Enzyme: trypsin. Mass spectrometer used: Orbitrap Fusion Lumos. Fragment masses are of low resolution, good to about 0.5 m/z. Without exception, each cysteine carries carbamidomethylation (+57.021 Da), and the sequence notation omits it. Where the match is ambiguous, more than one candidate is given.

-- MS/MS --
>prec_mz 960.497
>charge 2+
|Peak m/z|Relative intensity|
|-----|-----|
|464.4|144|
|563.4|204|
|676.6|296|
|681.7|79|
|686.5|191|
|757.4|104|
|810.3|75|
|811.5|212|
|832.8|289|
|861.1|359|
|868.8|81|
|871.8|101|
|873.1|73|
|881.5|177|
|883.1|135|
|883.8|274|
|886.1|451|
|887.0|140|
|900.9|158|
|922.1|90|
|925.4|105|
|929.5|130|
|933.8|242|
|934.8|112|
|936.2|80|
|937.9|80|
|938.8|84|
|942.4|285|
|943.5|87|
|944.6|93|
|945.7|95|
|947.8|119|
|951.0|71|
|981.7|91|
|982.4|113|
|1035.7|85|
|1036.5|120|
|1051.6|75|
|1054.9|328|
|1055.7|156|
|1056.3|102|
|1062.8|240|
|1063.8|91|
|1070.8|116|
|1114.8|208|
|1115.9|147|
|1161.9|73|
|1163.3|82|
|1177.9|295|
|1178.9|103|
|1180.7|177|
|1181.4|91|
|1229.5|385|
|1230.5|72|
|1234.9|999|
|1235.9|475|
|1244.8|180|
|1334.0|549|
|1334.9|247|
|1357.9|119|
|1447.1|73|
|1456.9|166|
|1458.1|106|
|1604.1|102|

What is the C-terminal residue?
Arginine, i.e. R.

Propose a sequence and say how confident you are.
IAECIVGDETGVIVFAAR
ID confidence: 99%
Competing matches: n/a

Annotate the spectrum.
ion	m/z
y4	464.4
y5	563.4
y6	676.6
b6	686.5
y8	832.8
y16++	868.8
y9	933.8
y9 M+1	934.8
y10	1062.8
y10 M+1	1063.8
y11	1177.9
y11 M+1	1178.9
y12	1234.9
y12 M+1	1235.9
b12	1244.8
y13	1334.0
y13 M+1	1334.9
b13	1357.9
y14	1447.1
b14	1456.9
b14 M+1	1458.1
b15	1604.1

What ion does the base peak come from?
m/z: 1234.9 | Ion: y12 | Description: the last 12 residues (GDETGVIVFAAR), charge 1+

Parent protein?
Single-stranded DNA binding protein Ssb-like OB fold domain-containing protein (SELMODRAFT_159151, D8RNU9), residues 51 to 68.